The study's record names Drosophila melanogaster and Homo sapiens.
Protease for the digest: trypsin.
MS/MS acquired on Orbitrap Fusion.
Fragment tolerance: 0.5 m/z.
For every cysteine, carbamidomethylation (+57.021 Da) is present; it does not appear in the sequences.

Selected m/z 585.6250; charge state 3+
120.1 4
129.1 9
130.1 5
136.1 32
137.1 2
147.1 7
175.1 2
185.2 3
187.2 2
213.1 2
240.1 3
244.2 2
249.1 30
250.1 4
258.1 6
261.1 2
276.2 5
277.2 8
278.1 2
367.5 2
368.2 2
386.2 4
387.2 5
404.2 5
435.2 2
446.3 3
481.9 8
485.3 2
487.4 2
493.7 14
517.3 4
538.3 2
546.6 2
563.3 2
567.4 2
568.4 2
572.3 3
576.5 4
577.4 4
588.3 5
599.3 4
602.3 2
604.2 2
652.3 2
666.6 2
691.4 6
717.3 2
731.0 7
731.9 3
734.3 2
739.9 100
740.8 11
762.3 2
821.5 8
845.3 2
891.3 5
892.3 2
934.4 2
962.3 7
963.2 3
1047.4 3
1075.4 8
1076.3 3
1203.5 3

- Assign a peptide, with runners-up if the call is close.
  IYPSREEYEAIQEK (confidence 99%)

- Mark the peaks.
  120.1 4 ?
129.1 9 y1-18
130.1 5 ?
136.1 32 immonium Y
137.1 2 ?
147.1 7 y1
175.1 2 ?
185.2 3 ?
187.2 2 ?
213.1 2 ?
240.1 3 ?
244.2 2 ?
249.1 30 a2
250.1 4 ?
258.1 6 y2-18
261.1 2 ?
276.2 5 y2
277.2 8 b2
278.1 2 ?
367.5 2 ?
368.2 2 ?
386.2 4 y3-18
387.2 5 y3-17
404.2 5 y3
435.2 2 ?
446.3 3 ?
481.9 8 ?
485.3 2 ?
487.4 2 ?
493.7 14 y12^3
517.3 4 y4
538.3 2 ?
546.6 2 ?
563.3 2 ?
567.4 2 ?
568.4 2 ?
572.3 3 ?
576.5 4 ?
577.4 4 ?
588.3 5 y5
599.3 4 b5-18
602.3 2 ?
604.2 2 ?
652.3 2 ?
666.6 2 ?
691.4 6 y11^2
717.3 2 y6
731.0 7 ?
731.9 3 ?
734.3 2 ?
739.9 100 y12^2
740.8 11 ?
762.3 2 ?
821.5 8 y13^2
845.3 2 ?
891.3 5 ?
892.3 2 ?
934.4 2 ?
962.3 7 ?
963.2 3 ?
1047.4 3 ?
1075.4 8 ?
1076.3 3 ?
1203.5 3 ?